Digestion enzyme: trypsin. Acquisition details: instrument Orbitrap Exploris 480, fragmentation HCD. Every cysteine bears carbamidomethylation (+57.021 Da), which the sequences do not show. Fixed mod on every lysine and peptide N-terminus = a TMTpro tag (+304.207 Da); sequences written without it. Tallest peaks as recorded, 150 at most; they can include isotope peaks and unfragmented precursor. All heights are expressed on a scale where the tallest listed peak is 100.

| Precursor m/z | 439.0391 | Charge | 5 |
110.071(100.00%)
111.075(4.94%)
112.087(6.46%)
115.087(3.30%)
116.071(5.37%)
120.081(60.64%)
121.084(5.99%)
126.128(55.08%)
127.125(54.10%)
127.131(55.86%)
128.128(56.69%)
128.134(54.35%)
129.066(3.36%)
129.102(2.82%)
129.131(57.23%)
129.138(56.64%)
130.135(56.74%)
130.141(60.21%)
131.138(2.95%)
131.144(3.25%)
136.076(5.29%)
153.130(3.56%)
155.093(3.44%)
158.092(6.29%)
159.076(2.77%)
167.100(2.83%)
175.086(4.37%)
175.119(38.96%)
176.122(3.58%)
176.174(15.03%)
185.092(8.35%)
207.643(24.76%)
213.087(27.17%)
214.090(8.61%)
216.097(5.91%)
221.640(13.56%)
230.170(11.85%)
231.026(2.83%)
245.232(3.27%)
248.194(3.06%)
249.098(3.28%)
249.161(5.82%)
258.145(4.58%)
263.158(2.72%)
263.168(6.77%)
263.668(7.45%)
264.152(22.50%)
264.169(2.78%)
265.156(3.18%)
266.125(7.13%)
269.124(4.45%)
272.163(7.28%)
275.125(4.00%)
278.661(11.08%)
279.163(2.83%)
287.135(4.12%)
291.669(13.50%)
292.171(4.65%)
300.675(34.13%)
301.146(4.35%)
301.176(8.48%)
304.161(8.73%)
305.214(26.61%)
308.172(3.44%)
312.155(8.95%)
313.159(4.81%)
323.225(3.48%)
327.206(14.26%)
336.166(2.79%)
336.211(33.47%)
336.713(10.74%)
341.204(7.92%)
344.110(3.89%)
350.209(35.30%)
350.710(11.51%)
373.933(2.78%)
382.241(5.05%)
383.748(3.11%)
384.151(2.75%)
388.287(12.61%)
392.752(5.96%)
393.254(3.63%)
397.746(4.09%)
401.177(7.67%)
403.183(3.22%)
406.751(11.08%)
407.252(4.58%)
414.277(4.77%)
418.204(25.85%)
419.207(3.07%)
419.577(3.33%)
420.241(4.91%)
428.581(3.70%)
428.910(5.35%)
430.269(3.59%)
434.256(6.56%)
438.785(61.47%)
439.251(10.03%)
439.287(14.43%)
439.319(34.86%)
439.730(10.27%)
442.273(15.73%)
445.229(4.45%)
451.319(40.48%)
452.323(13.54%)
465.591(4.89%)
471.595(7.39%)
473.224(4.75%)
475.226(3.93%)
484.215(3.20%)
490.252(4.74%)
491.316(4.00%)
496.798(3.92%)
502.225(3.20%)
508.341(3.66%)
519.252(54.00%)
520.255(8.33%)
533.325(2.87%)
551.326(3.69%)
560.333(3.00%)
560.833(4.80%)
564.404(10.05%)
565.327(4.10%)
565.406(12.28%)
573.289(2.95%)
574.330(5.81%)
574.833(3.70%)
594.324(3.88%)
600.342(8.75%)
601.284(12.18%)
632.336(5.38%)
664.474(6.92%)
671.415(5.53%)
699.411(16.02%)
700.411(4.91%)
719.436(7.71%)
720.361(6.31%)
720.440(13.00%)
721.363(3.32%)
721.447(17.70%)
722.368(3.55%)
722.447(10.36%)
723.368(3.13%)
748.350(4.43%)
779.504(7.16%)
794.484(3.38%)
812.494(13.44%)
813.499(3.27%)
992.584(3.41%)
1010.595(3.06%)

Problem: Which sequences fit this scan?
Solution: HTGVIPTHHQFITNER
Certainty: secure

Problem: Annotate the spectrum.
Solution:
* 110.071 = imm H
* 120.081 = imm F
* 130.141 = reporter ion
* 129.131 = reporter ion
* 130.135 = reporter ion
* 128.128 = reporter ion
* 129.138 = reporter ion
* 127.131 = reporter ion
* 126.128 = reporter ion
* 128.134 = reporter ion
* 127.125 = reporter ion
* 519.252 = y4
* 175.119 = y1
* 350.209 = b4++
* 300.675 = b3++
* 305.214 = tag ion
* 418.204 = y3
* 699.411 = b4
* 442.273 = b1
* 221.640 = b1++
* 291.669 = b3-H2O++
* 812.494 = b5
* 601.284 = int. PTHHQ
* 350.710 = b4++ iso1
* 406.751 = b5++
* 600.342 = b3
* 304.161 = y2
* 301.176 = b3++ iso1
* 520.255 = y4 iso1
* 341.204 = b4-H2O++
* 401.177 = y3-NH3
* 471.595 = b10+++
* 272.163 = b2++
* 266.125 = int. HQ
* 112.087 = imm R-NH3
* 158.092 = y1-NH3
* 121.084 = imm F iso1
* 216.097 = int. TN
* 574.330 = b8++
* 671.415 = a4
* 632.336 = y5
* 428.910 = b9+++
* 111.075 = imm H iso1
* 700.411 = b4 iso1
* 414.277 = a1
* 473.224 = int. PTHH
* 292.171 = b3-H2O++ iso1
* 407.252 = b5++ iso1
* 258.145 = int. TGV
* 445.229 = y7-H2O++
* 748.350 = int. PTHHQF
* 287.135 = y2-NH3
* 565.327 = b8-H2O++
* 397.746 = b5-H2O++
* 275.125 = int. HH
* 496.798 = b7-H2O++
* 574.833 = b8++ iso1
* 176.122 = y1 iso1
* 992.584 = b7-H2O
* 794.484 = b5-H2O
* 813.499 = b5 iso1
* 131.144 = reporter ion
* 403.183 = int. HHQ
* 502.225 = y4-NH3
* 419.207 = y3 iso1
* 1010.595 = b7
* 131.138 = reporter ion
* 336.166 = int. PTH
* 159.076 = int. TG
* 263.158 = b2-H2O++

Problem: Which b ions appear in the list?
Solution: b1, b2, b3, b4, b5, b7, b8, b9 and b10.

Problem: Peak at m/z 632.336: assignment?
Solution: That peak, m/z 632.336, is y5: the last 5 residues (ITNER), charge 1+.